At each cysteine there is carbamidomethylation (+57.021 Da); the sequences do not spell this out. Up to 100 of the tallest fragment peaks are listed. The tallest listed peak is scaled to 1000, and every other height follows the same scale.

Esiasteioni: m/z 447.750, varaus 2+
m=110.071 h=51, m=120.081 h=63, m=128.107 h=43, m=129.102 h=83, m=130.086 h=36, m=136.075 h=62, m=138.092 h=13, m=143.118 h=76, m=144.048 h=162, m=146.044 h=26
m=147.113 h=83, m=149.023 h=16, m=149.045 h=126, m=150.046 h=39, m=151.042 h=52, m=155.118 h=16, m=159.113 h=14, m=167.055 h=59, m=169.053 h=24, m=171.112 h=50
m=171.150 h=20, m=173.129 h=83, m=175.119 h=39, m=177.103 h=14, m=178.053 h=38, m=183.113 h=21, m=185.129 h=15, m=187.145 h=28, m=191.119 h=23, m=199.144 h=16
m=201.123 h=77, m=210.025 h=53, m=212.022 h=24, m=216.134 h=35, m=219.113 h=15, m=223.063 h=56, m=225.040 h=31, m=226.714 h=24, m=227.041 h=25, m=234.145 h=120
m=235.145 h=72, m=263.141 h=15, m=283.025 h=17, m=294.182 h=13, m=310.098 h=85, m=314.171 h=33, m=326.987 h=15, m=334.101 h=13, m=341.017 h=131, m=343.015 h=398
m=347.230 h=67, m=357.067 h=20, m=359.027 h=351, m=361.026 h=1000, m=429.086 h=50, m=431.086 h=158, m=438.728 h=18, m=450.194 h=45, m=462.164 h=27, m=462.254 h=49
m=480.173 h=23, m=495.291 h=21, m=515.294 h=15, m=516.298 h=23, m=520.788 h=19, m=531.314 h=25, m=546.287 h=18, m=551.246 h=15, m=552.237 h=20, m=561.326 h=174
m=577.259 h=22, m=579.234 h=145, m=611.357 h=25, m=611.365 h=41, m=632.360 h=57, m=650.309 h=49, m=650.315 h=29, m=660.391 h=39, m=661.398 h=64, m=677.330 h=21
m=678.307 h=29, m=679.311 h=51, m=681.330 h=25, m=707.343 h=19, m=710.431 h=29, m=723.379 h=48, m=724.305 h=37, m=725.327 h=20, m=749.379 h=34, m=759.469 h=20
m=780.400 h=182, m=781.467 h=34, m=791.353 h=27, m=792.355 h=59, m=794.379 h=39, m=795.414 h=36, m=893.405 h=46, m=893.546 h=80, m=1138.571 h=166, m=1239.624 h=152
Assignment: VYTPSISK
Estimated confidence: medium, 80%
Observed mass: 893.485 Da
Peak labels: 129.102 -> y1-H2O, 130.086 -> y1-NH3, 136.075 -> imm(Y), 147.113 -> y1, 216.134 -> y2-H2O, 234.145 -> y2, 235.145 -> a2, 263.141 -> b2, 347.230 -> y3, 531.314 -> y5, 632.360 -> y6, 795.414 -> y7

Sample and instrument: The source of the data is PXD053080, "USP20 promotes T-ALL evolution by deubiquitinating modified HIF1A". The material is from Homo sapiens. Conditions of this sample: material: cell lysate immunoprecipitate; genotype: USP20-Flag overexpression; treatment: control IgG pull-down. The digest was prepared with trypsin. Run on Orbitrap Exploris 480. The software merged each recognised isotope cluster into one peak at charge 1.